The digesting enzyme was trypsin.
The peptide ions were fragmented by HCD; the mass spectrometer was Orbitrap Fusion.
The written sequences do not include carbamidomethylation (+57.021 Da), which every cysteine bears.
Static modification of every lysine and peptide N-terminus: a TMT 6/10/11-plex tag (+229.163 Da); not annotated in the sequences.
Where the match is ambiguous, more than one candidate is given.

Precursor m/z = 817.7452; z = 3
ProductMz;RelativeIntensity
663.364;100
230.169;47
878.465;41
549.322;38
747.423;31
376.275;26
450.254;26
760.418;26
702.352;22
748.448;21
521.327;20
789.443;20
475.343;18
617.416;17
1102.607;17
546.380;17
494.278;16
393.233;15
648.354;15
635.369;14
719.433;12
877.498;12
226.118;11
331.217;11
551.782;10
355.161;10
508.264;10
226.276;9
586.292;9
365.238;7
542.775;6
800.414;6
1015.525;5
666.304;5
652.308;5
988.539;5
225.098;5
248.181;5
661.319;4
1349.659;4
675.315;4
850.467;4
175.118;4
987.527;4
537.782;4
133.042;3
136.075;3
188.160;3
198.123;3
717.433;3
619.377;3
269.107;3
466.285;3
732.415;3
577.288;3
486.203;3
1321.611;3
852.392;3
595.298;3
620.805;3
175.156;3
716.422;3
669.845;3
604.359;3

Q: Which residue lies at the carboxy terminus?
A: The residue is lysine (K).

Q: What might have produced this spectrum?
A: TYPGVMHSSCPQEMAAVK
Estimated confidence: near certain

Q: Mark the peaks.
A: imm. C(cam) = 133.042, imm. Y = 136.075, internal PQ-CO = 198.123, internal HS = 225.098, internal PQ = 226.118, cleaved tag = 230.169, internal MH = 269.107, b1+ = 331.217, internal PQE = 355.161, y1+ = 376.275, a2+ = 466.285, y2+ = 475.343, internal PQEM = 486.203, b2+ = 494.278, b7++ = 508.264, b8-H2O++ = 542.775, y3+ = 546.380, b8++ = 551.782, b9-H2O++ = 586.292, b9++ = 595.298, y4+ = 617.416, b4+ = 648.354, b10-H2O++ = 666.304, b10++ = 675.315, b5+ = 747.423, y5+ = 748.448, a6+ = 850.467, b13++ = 852.392, y6+ = 877.498, b6+ = 878.465, a7+ = 987.527, y7-NH3+ = 988.539, b7+ = 1015.525, y8+ = 1102.607, y10+ = 1349.659

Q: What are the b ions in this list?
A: b1, b2, b4, b5, b6, b7, b8, b9, b10 and b13.

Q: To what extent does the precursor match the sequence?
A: The calculated value is m/z 817.7460, and the resulting error is -1.0 ppm.

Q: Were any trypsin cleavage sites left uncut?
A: None.